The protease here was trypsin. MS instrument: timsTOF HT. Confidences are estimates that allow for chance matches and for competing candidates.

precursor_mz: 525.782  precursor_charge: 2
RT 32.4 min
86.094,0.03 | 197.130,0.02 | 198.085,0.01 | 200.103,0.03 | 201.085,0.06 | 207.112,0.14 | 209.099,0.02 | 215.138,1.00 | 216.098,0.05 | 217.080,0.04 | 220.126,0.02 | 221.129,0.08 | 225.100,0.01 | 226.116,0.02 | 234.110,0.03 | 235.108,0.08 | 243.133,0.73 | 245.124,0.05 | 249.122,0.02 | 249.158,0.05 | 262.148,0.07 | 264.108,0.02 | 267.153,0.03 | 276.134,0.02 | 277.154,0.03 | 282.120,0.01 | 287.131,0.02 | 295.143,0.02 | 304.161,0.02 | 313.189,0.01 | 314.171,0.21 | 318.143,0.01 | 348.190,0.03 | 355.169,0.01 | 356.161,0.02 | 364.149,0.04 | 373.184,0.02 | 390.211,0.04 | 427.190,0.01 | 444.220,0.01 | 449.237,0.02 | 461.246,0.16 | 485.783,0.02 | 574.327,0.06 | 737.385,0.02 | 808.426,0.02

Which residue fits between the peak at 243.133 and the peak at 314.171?
Gap of 71.038 observed, consistent with residue mass 71.037 for alanine (A).

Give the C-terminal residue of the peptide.
R, that is, arginine.

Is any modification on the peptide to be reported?
Negative.

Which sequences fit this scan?
IEAYLAQSR (99%)

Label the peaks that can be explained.
immonium L/I = 86.094 | QS-H2O internal = 198.085 | AQ internal = 200.103 | EA internal = 201.085 | AY-CO internal = 207.112 | a2 = 215.138 | QS internal = 216.098 | AY internal = 235.108 | b2 = 243.133 | y2-NH3 = 245.124 | YL-CO internal = 249.158 | y2 = 262.148 | YL internal = 277.154 | AQS internal = 287.131 | b3 = 314.171 | AYL internal = 348.190 | EAY internal = 364.149 | y3-NH3 = 373.184 | y3 = 390.211 | y4-NH3 = 444.220 | y4 = 461.246 | y5 = 574.327 | y6 = 737.385 | y7 = 808.426

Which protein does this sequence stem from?
Anion exchange protein (SLC4A1, A0ABI7ZBZ1, Felis catus), residues 340 to 348.

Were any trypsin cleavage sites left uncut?
No.

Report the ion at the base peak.
The peak at m/z 215.138 belongs to a2, i.e. the first 2 residues (IE), charge 1+, minus CO.